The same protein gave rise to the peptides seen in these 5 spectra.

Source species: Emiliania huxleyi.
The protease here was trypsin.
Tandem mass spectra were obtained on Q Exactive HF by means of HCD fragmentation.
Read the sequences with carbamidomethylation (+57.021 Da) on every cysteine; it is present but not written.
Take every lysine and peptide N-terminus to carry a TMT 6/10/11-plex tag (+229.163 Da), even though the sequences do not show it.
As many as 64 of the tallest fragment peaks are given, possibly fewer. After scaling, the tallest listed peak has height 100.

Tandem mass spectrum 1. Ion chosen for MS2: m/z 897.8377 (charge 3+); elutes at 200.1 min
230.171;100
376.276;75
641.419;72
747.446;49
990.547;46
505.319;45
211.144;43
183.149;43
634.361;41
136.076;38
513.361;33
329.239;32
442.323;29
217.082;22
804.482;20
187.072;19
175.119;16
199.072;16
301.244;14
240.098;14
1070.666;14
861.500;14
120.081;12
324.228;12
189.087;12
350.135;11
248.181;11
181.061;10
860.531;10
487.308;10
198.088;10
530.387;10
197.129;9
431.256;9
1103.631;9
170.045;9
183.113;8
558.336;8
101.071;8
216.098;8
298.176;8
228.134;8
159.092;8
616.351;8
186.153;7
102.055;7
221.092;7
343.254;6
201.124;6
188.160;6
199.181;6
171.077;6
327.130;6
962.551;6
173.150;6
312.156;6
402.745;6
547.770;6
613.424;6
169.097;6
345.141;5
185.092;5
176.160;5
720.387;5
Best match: VIAQYGEISEQSSPLILEEK [0.99]
Annotation:
230.17 → intact tag
376.28 → y1
641.42 → b4
747.45 → y4
990.55 → b7
505.32 → y2
211.14 → int. PL
183.15 → int. PL-CO
634.36 → y3
136.08 → imm(Y)
513.36 → b3
329.24 → b1
442.32 → b2
217.08 → int. SE
804.48 → b5
187.07 → int. GE
199.07 → int. SE-H2O
301.24 → a1
1070.67 → y7
861.50 → b6
324.23 → int. PLI
189.09 → int. SE-CO
350.14 → int. YGE
860.53 → y5
487.31 → y6 2+
198.09 → int. QS-H2O
1103.63 → b8
183.11 → int. IS-H2O
101.07 → imm(Q)
216.10 → int. QS
298.18 → int. SPL
616.35 → y3-H2O
102.06 → imm(E)
221.09 → int. YG
201.12 → int. IS
327.13 → int. SEQ-H2O
962.55 → a7
613.42 → a4
345.14 → int. SEQ
185.09 → int. SP

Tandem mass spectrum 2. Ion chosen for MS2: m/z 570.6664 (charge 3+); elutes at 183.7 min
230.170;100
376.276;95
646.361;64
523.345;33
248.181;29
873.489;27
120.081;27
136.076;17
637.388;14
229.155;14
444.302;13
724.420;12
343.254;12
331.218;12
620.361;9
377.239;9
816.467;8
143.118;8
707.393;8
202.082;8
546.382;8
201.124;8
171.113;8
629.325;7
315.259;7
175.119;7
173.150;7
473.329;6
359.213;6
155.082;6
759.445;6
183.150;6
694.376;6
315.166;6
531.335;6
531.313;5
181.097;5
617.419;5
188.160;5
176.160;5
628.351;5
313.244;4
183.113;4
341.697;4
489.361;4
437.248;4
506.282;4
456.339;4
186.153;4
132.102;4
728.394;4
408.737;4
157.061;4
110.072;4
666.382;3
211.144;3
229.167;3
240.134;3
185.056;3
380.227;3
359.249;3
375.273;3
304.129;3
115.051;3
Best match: TLSDLGGLSNFK [0.99]
Annotation:
230.17 → intact tag
376.28 → y1
646.36 → b4
523.35 → y2
873.49 → b7
120.08 → imm(F)
637.39 → y3
444.30 → b2
724.42 → y4
331.22 → b1
620.36 → y3-NH3
816.47 → b6
143.12 → int. LG-CO
707.39 → y4-NH3
202.08 → int. SN
201.12 → int. LS
171.11 → int. LG
759.45 → b5
315.17 → int. LSN
531.34 → b3
628.35 → b4-H2O
183.11 → int. LS-H2O
359.25 → y1-NH3
115.05 → int. GG

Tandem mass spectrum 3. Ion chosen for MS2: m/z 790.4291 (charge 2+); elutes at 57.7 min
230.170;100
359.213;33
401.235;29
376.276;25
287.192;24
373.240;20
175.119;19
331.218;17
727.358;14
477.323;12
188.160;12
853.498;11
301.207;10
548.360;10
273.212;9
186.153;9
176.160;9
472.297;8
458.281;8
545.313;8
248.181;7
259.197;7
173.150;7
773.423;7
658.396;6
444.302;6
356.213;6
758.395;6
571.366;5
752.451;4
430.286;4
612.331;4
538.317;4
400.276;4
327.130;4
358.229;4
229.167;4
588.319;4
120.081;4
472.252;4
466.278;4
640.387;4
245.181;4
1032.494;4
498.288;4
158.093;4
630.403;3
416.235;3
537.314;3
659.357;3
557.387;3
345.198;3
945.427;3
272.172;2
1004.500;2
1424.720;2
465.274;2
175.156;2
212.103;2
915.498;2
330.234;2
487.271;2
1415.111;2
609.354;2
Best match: GNPNDTGFATK [0.99]
Annotation:
230.17 → intact tag
401.24 → b2
376.28 → y1
287.19 → b1
373.24 → a2
727.36 → b5
477.32 → y2
853.50 → y6
548.36 → y3
259.20 → a1
752.45 → y5
612.33 → b4
327.13 → int. PND
120.08 → imm(F)
1032.49 → b8
498.29 → b3
1004.50 → a8

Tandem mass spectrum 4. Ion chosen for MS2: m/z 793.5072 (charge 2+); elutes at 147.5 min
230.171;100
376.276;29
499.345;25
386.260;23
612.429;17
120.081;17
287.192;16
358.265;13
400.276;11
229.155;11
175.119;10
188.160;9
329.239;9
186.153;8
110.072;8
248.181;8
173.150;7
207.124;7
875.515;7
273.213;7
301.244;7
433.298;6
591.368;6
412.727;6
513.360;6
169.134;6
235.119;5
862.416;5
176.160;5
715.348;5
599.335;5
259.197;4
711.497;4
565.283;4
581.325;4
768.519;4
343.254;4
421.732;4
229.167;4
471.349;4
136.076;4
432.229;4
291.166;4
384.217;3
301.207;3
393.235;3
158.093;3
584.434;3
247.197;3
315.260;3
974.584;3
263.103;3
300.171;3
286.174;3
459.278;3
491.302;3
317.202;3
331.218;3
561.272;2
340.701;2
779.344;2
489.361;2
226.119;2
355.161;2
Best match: GVLLVGVQGTGK [0.99]
Annotation:
230.17 → intact tag
376.28 → y1
499.35 → b3
386.26 → b2
612.43 → b4
287.19 → b1
358.27 → a2
875.52 → y7
433.30 → y2
591.37 → y4
259.20 → a1
711.50 → b5
768.52 → b6
471.35 → a3
584.43 → a4
974.58 → y8

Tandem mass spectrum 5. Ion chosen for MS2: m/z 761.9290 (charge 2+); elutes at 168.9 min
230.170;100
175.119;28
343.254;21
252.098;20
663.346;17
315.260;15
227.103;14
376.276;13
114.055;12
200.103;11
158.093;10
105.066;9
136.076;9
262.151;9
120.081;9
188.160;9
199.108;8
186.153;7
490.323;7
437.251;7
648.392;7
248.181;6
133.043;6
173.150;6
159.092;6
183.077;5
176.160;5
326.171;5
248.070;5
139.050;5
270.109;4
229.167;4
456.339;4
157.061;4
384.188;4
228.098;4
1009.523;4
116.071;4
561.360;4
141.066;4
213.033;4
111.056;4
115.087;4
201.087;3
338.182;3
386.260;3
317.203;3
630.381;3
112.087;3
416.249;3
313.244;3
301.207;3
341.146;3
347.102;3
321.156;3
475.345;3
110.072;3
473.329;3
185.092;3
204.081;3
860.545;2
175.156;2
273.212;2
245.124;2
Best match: LFASLVGQSESR [0.99]
Annotation:
230.17 → intact tag
175.12 → y1
343.25 → b1
315.26 → a1
158.09 → y1-NH3
262.15 → y2
120.08 → imm(F)
490.32 → b2
648.39 → b4
561.36 → b3
630.38 → b4-H2O
112.09 → imm(R-NH3)
860.55 → b6
245.12 → y2-NH3

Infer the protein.
Uncharacterized AAA domain-containing protein ycf46 (ycf46, Q4G3E4).

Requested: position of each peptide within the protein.
GNPNDTGFATK (55-65), VIAQYGEISEQSSPLILEEK (189-208), TLSDLGGLSNFK (226-237), GVLLVGVQGTGK (261-272), LFASLVGQSESR (295-306).

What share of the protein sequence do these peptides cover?
Coverage 14% (67/493 residues).